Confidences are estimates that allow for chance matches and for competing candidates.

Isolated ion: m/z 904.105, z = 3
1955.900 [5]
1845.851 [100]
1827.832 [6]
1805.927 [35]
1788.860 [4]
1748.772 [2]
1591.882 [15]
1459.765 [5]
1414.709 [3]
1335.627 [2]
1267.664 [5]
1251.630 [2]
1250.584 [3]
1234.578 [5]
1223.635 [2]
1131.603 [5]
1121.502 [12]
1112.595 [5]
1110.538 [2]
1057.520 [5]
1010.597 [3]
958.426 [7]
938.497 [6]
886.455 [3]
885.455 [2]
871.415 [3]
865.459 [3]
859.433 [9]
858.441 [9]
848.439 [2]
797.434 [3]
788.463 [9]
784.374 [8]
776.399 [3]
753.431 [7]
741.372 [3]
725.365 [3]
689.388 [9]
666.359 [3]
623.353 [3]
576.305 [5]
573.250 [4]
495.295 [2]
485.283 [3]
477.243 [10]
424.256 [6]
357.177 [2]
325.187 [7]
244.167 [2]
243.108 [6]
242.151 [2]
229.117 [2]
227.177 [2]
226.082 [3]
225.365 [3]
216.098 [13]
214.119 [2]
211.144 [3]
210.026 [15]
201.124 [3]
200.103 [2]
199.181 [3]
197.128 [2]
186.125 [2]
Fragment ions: 784.374 = y7, 871.415 = y8 +S, 958.426 = y9 +S, 1121.502 = y10 +Y, 1234.578 = y11 +I, 1335.627 = y12 +T, 1748.772 = y16, 1845.851 = y17 +P, 243.108 = b2 +NQ, 666.359 = b6, 865.459 = b8 +AQ, 1827.832 = y17-H2O, 1955.900 = y18-H2O, 226.082 = b2-NH3, 848.439 = b8-NH3, 1112.595 = b11-H2O, 186.125 = int. NV-CO, 200.103 = int. AQ, 211.144 = int. PL, 214.119 = int. NV, 216.098 = int. NT, 325.187 = int. PLN, 424.256 = int. PLNV, 495.295 = int. PLNVA, 623.353 = int. PLNVAQ
What it could be:
#1 NQPLNVAQPPAMNTIYSSPHSSNSR (0.90)
Mods: none | Chemical formula: C114H180N36O39S | Theoretical neutral mass: 2709.2929 Da | Matched intensity: 50% | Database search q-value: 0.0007 | Source protein: CBK1 kinase activator protein MOB2 (MOB2, P43563) | Residues: 18-42 | Taxon: Saccharomyces cerevisiae | Order not fixed by the main ion series: N1-Q2, P3-V6, A7-Q8, P10-N13, P19-R25

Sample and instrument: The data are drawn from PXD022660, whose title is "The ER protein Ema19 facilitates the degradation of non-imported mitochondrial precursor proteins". Species in the dataset: Chlamydomonas reinhardtii and Saccharomyces cerevisiae. Yeast grown in full glucose medium, glass-bead lysis, GFP-Trap pull-down, on-bead trypsin digest, C18 stage tips; 30 cm C18 column, 90 min gradient, Q Exactive HF, data-dependent top15 HCD. The sample: material: cell lysate; medium: full medium with 2% glucose; extract: GFP-Trap co-immunoprecipitation, on-bead tryptic digest. The sample was digested using trypsin. Which instrument? Q Exactive HF. Where isotope peaks gave a fragment's charge, it was converted to its singly charged m/z.